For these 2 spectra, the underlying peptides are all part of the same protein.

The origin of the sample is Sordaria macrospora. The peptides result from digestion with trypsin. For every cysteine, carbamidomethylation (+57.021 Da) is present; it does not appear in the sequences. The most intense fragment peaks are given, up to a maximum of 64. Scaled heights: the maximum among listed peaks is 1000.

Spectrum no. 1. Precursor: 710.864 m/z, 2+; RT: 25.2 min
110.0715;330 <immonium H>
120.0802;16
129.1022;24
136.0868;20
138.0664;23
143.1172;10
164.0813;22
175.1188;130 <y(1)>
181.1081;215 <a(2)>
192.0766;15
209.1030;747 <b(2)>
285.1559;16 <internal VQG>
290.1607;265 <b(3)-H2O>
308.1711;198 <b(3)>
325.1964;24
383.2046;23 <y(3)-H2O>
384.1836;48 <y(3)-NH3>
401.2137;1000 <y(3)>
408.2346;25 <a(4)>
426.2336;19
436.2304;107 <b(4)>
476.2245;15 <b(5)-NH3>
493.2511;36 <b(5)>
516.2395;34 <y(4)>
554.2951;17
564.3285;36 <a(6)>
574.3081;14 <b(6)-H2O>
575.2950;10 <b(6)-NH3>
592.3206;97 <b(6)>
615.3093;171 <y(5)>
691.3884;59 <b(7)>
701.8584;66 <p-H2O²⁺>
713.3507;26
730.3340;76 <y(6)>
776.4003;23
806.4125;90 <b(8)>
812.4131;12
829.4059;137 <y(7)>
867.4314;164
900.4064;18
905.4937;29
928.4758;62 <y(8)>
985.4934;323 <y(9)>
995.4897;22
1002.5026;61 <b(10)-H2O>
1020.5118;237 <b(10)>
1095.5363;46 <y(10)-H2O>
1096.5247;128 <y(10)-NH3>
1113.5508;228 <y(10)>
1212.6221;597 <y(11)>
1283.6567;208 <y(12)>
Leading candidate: HAVQGVVDVDPER
Match confidence: very high, 99%

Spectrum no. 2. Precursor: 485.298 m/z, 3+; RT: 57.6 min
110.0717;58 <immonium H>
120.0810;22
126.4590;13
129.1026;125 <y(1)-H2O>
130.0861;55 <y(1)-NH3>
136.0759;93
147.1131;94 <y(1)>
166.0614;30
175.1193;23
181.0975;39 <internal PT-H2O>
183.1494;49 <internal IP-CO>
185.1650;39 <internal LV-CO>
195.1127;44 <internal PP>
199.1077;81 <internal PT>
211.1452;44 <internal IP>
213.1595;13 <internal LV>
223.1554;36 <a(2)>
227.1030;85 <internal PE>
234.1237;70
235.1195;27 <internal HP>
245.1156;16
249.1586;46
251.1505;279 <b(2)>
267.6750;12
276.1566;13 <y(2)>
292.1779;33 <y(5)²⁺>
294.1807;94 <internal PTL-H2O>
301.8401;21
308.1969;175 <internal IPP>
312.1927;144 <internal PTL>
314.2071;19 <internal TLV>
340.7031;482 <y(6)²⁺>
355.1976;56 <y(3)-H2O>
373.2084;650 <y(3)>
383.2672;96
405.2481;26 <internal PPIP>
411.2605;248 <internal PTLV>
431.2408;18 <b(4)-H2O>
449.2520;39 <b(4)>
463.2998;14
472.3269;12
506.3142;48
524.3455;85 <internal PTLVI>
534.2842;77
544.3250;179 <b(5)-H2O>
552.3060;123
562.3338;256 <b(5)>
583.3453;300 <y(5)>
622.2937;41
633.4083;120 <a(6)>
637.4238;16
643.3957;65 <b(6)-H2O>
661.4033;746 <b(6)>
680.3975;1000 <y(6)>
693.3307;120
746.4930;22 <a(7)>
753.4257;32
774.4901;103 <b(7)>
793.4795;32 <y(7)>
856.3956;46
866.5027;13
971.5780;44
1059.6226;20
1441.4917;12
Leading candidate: LHPTLVIPPIPEK
Match confidence: very high, 99%

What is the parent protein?
PX domain-containing protein (SMACR_00076, A0A8S8ZIT5).

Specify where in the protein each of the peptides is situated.
LHPTLVIPPIPEK (157-169), HAVQGVVDVDPER (524-536).

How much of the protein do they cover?
Together they cover 26 out of 620 residues (4%).